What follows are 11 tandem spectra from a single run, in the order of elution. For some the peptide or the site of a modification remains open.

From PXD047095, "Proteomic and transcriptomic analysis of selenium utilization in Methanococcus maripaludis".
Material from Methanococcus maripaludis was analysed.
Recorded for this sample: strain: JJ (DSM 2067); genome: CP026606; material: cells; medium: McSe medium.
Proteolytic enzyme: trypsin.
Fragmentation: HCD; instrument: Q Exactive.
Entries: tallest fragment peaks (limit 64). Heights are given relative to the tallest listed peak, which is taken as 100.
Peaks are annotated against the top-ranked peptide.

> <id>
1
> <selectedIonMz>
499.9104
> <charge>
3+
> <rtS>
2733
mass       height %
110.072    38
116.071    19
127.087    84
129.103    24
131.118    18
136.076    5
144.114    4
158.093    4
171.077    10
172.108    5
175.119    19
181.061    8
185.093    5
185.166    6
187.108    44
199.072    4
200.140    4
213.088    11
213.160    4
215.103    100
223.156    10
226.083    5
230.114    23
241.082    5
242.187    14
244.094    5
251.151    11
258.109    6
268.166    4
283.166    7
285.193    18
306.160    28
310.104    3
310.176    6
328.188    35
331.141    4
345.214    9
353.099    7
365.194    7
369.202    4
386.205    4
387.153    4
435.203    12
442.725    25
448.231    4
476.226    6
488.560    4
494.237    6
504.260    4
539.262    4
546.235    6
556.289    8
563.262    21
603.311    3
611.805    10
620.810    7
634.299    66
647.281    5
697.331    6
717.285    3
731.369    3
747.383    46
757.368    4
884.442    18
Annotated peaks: 175.119: y1 +R; 306.160: y2 +M; 435.203: y3 +E; 563.262: y4 +Q; 634.299: y5 +A; 747.383: y6 +I; 884.442: y7 +H; 442.725: y7++; 556.289: y9++ +NL; 620.810: y10++ +E; 258.109: b2 +NE[+14.0157]; 387.153: b3 +E; 158.093: y1-NH3; 546.235: y4-NH3; 365.194: y6-H2O++; 611.805: y10-H2O++; 241.082: b2-NH3; 230.114: a2; 494.237: parent-NH3+++; 110.072: imm. H
Peptide call: NE[+14.0157]ENLHIAQEMR
Match confidence: 0.85
Could also be: none of these - 0.15
Order taken from the database: N1-E2, N4-L5

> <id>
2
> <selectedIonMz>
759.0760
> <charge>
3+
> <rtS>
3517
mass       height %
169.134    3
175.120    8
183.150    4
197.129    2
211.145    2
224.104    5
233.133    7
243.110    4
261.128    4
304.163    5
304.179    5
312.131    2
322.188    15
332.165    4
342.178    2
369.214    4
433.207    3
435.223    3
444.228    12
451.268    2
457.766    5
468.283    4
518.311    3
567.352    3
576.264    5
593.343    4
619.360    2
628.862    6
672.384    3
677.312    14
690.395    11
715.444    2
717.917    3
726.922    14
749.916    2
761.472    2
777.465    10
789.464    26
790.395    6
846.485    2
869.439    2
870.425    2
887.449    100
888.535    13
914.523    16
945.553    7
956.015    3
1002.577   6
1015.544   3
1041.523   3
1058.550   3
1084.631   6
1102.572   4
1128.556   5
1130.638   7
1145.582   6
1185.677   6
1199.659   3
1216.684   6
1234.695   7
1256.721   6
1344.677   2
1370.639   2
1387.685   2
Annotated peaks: 175.120: y1 +R; 304.163: y2 +E; 433.207: y3 +E; 1058.550: y8; 1145.582: y9 +S; 1387.685: y12 +GGQ; 322.188: b3 +AIH; 518.311: b5 +PV; 619.360: b6 +T; 690.395: b7 +A; 789.464: b8 +V; 888.535: b9 +V; 945.553: b10 +G; 1002.577: b11 +G; 1130.638: b12 +Q; 1041.523: y8-NH3; 1128.556: y9-NH3; 304.179: b3-H2O; 672.384: b7-H2O; 1199.659: b13-H2O; 761.472: a8; 243.110: internal GGQ; 342.178: internal VGGQ; 369.214: internal PVTA; 468.283: internal PVTAV; 567.352: internal PVTAVV
Peptide call: AIHPVTAVVGGQSKPLTE[+57.0215]EER
Match confidence: 0.35
Could also be: AIHPVTAVVGGQSK[+57.0215]PLTEEER - 0.30; none of these - 0.35

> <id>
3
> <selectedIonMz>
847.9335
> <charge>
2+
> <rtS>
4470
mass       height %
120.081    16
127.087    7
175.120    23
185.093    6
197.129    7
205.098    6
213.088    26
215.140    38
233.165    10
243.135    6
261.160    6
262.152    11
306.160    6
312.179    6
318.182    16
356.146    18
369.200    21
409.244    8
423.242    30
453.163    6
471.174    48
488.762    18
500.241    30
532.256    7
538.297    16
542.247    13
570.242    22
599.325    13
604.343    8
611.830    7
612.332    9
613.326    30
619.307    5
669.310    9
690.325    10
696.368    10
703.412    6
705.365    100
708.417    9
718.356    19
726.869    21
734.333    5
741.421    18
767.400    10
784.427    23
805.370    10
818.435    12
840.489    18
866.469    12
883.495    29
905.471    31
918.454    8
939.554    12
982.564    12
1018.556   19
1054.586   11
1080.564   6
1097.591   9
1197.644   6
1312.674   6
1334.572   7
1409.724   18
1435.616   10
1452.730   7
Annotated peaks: 175.120: y1 +R; 312.179: y2 +H; 369.200: y3 +G; 500.241: y4 +M; 613.326: y5 +I; 741.421: y6 +K; 840.489: y7 +V; 939.554: y8 +V; 1054.586: y9 +D; 1452.730: y12 +PDE[+57.0215]; 726.869: y12++; 243.135: b2 +EI; 718.356: y12-NH3++; 215.140: a2
Peptide call: EIPDE[+57.0215]DVVKIMGHR
Match confidence: 0.50
Could also be: EIPD[+57.0215]EDVVKIMGHR - 0.20; none of these - 0.30

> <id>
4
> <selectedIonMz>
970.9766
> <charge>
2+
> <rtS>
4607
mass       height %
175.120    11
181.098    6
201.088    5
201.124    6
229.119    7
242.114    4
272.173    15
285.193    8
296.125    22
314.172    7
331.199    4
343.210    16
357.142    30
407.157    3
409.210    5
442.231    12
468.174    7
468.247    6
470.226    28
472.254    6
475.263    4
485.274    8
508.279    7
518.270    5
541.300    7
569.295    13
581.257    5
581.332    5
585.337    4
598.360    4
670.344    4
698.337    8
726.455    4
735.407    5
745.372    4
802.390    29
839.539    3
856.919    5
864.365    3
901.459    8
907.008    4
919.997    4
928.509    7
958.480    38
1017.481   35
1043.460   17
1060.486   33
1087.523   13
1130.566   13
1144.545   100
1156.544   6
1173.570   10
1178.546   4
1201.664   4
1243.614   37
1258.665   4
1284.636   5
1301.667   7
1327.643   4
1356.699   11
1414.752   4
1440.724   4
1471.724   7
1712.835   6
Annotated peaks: nothing assigned
Peptide call: unknown

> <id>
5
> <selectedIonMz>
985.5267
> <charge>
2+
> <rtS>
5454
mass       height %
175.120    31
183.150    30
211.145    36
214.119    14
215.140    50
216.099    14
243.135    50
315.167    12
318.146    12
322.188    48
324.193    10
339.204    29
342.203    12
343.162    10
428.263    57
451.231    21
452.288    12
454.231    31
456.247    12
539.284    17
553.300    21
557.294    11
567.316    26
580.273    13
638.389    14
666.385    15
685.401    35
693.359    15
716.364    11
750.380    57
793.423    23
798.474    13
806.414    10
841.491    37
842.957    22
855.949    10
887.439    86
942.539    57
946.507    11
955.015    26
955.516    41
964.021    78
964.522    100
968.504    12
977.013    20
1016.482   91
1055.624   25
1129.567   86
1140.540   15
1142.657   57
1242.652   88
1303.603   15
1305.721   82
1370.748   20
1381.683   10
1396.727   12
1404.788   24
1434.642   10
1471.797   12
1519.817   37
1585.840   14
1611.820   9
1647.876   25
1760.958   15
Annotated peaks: 175.120: y1 +R; 322.188: y2 +F; 451.231: y3 +E; 580.273: y4 +E; 693.359: y5 +L; 750.380: y6 +G; 887.439: y7 +H; 1016.482: y8 +E; 1129.567: y9 +I; 1242.652: y10 +L; 243.135: b2 +EI; 342.203: b3 +V; 456.247: b4 +N; 557.294: b5 +T; 1519.817: b13; 1396.727: y11-NH3; 1611.820: y13-NH3; 806.414: y13-NH3++; 855.949: y14-NH3++; 324.193: b3-H2O; 539.284: b5-H2O; 215.140: a2; 977.013: parent-NH3++; 214.119: internal VN; 216.099: internal NT; 315.167: internal VNT
Peptide call: EIVNTK[+43.0058]LIEHGLEEFR
Match confidence: 0.90
Order taken from the database: E1-I2

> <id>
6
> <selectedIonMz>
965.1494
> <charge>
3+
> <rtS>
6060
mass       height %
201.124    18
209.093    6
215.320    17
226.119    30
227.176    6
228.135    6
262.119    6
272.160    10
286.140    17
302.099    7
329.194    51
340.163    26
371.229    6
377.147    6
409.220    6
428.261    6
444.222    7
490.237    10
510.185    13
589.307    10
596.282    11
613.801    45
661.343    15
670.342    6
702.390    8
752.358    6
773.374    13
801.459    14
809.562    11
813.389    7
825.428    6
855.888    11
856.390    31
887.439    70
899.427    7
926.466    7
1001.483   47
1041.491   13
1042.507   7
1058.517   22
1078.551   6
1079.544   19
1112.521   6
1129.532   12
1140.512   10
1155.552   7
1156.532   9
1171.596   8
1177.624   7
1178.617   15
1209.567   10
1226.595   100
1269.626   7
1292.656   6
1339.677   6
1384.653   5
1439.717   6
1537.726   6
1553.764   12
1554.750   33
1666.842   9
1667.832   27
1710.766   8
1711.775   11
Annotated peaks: 661.343: y5; 887.439: y7 +PE; 444.222: y7++; 1001.483: y8 +N; 1129.532: y9 +Q; 1226.595: y10 +P; 613.801: y10++; 1339.677: y11 +I; 670.342: y11++; 286.140: b3 +GID; 1079.544: b10; 1178.617: b11 +V; 1292.656: b12 +N; 1439.717: b13 +F; 1554.750: b14 +D; 1667.832: b15 +I; 1112.521: y9-NH3; 1209.567: y10-NH3; 899.427: y15-NH3++; 1537.726: b14-NH3; 226.119: internal PQ; 262.119: internal NF; 340.163: internal PQN; 377.147: internal NFD
Peptide call: GIDIN[+0.9840]DLTHVVNFDIPQNPESYVHR
Match confidence: 0.45
Could also be: GIDINDLTHVVN[+0.9840]FDIPQNPESYVHR - 0.40; none of these - 0.15

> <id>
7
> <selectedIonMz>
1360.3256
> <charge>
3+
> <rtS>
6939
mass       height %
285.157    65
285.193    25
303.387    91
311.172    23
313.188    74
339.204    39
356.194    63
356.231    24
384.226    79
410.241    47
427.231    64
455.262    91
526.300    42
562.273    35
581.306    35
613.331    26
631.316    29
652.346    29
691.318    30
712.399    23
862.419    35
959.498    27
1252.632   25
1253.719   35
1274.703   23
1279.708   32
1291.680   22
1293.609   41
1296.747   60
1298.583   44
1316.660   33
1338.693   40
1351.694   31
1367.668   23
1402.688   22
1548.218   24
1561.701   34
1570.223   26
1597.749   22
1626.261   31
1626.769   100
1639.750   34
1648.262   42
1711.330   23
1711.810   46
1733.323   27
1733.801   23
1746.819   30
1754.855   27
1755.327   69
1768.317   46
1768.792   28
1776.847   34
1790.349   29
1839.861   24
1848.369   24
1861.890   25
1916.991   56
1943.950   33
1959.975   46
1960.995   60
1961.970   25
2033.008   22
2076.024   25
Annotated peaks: 562.273: y4; 691.318: y5 +E; 1916.991: y15; 1733.801: y31++; 1848.369: y34++ +AAS; 313.188: b4; 384.226: b5 +A; 455.262: b6 +A; 526.300: b7 +A; 613.331: b8 +S; 1639.750: y29-H2O++; 1768.317: y32-H2O++; 1839.861: y34-NH3++; 652.346: b9-H2O; 285.193: a4; 356.231: a5; 285.157: internal AAAA
Peptide call: AAVAAAASGISVC[+57.0215]M[+15.9949]ATGNSNAGVN[+0.9840]GWYLSQLLHKEYHSR
Match confidence: 0.35
Could also be: AAVAAAASGISVC[+57.0215]M[+15.9949]ATGNSNAGVNGWYLSQLLHKEYHSR selected as M+1 - 0.05; none of these - 0.60

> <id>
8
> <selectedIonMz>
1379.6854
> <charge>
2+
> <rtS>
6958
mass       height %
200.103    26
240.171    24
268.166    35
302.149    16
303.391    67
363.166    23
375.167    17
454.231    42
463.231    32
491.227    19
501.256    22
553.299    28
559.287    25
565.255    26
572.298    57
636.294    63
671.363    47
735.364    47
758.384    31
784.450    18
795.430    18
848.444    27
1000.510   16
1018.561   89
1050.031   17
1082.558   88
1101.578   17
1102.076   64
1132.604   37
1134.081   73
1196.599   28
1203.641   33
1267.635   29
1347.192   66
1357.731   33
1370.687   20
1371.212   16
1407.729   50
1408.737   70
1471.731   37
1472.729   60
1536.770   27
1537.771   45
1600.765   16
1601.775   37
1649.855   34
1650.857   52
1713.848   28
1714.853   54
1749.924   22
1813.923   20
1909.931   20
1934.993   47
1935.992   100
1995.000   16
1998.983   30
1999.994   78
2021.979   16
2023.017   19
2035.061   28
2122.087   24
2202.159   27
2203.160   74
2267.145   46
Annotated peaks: 565.255: y4; 636.294: y5 +A; 735.364: y6 +V; 848.444: y7 +L; 1082.558: y9 +PH; 1472.729: y13; 1601.775: y14 +E; 1714.853: y15 +L; 1813.923: y16 +V; 1999.994: y18 +GE; 1000.510: y18++; 1050.031: y19++ +V; 2267.145: y21 +PA; 1134.081: y21++; 200.103: b2 +AQ; 491.227: b5 +SGF; 758.384: b8 +PAV; 1909.931: b19; 2023.017: b20 +L; 2122.087: b21 +V; 572.298: y5-CH4SO; 671.363: y6-CH4SO; 784.450: y7-CH4SO; 1018.561: y9-CH4SO; 1537.771: y14-CH4SO; 1650.857: y15-CH4SO; 1749.924: y16-CH4SO; 1935.992: y18-CH4SO; 2035.061: y19-CH4SO; 2203.160: y21-CH4SO; 1102.076: y21-CH4SO++; 1267.635: b13-H2O; 1471.731: b15-H2O; 463.231: a5; 1995.000: a20; 1347.192: parent-CH4SO++; 1370.687: parent-NH3++; 268.166: internal PAV; 454.231: internal PAVGE; 553.299: internal PAVGEV
Peptide call: AQSGFPAVGEVLEGFAN[+0.9840]PHLVAGWM[+15.9949]R selected as M+1
Match confidence: 0.75
Could also be: AQSGFPAVGEVLEGFANPHLVAGWM[+15.9949]R selected as M+2 - 0.15

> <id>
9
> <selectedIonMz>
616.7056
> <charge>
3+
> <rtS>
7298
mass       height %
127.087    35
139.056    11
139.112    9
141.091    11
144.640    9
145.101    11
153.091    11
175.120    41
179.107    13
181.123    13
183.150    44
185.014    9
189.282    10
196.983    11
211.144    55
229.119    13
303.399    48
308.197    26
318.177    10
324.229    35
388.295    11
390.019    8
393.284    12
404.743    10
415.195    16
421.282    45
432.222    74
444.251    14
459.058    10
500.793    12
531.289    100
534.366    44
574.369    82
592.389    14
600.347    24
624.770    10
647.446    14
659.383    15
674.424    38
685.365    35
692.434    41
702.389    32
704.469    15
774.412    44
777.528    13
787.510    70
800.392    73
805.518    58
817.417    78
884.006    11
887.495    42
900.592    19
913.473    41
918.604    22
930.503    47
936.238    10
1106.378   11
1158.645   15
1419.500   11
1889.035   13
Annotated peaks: 175.120: y1 +R; 702.389: y5; 817.417: y6 +D; 930.503: y7 +L; 211.144: b2 +PI; 308.197: b3 +P; 421.282: b4 +L; 534.366: b5 +I; 647.446: b6 +L; 704.469: b7 +G; 805.518: b8 +T; 918.604: b9 +I; 685.365: y5-NH3; 800.392: y6-NH3; 913.473: y7-NH3; 787.510: b8-H2O; 900.592: b9-H2O; 183.150: a2; 393.284: a4; 777.528: a8; 229.119: internal LD; 324.229: internal IPL
Peptide call: PIPLILGTILDK[+57.0215]VNER
Match confidence: 0.60
Could also be: IPPLILGTILDKVNE[+57.0215]R - 0.05; IPPLILGTILDK[+57.0215]VNER - 0.05; none of these - 0.30

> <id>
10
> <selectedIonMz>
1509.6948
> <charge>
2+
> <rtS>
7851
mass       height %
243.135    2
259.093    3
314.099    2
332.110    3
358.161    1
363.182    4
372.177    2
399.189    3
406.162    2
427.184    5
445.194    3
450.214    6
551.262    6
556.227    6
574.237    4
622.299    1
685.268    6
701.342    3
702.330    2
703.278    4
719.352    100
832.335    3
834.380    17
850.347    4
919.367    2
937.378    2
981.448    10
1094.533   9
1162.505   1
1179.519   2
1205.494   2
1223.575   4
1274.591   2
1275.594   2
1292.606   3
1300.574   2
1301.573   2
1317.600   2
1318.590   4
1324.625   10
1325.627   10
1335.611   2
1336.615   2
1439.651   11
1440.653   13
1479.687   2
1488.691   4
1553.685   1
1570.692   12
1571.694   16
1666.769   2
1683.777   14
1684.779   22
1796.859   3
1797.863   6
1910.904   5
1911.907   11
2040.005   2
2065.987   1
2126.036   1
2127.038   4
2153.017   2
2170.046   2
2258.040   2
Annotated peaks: 363.182: y3 +GMR; 450.214: y4 +S; 551.262: y5 +T; 622.299: y6 +A; 719.352: y7 +P; 834.380: y8 +D; 981.448: y9 +F; 1094.533: y10 +L; 1223.575: y11 +E; 1324.625: y12 +T; 1439.651: y13 +D; 1570.692: y14 +M; 1683.777: y15 +L; 1796.859: y16 +I; 1910.904: y17 +N; 332.110: b3 +ESD; 445.194: b4 +L; 574.237: b5 +E; 703.278: b6 +E; 850.347: b7 +F; 937.378: b8 +S; 1335.611: b11 +K[+43.0058]NI; 701.342: y7-H2O; 702.330: y7-NH3; 314.099: b3-H2O; 427.184: b4-H2O; 556.227: b5-H2O; 685.268: b6-H2O; 832.335: b7-H2O; 919.367: b8-H2O; 1205.494: b10-NH3; 1317.600: b11-H2O; 1318.590: b11-NH3; 243.135: internal LE; 259.093: internal EE; 358.161: internal DLE; 372.177: internal LEE; 406.162: internal EEF; 1325.627: y12 13C; 1336.615: b11 13C; 1440.653: y13 13C; 1571.694: y14 13C; 1684.779: y15 13C; 1797.863: y16 13C; 1911.907: y17 13C
Peptide call: ESDLEEFSK[+43.0058]NILMDTELFDPATSGMR
Match confidence: 0.90
Order taken from the database: E1-D3, G24-R26

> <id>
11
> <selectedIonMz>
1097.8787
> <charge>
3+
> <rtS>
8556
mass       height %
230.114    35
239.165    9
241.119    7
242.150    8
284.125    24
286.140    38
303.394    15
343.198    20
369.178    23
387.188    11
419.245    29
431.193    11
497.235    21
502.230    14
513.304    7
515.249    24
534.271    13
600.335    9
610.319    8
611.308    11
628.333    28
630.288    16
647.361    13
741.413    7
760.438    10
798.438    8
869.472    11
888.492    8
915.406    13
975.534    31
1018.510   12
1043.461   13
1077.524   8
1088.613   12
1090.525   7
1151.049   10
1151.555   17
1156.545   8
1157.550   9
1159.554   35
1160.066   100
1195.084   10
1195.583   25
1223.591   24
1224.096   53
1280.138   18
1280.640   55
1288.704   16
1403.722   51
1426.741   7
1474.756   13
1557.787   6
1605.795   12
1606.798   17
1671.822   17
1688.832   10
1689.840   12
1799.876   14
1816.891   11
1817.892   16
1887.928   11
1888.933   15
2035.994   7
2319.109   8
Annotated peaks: nothing assigned
Peptide call: unknown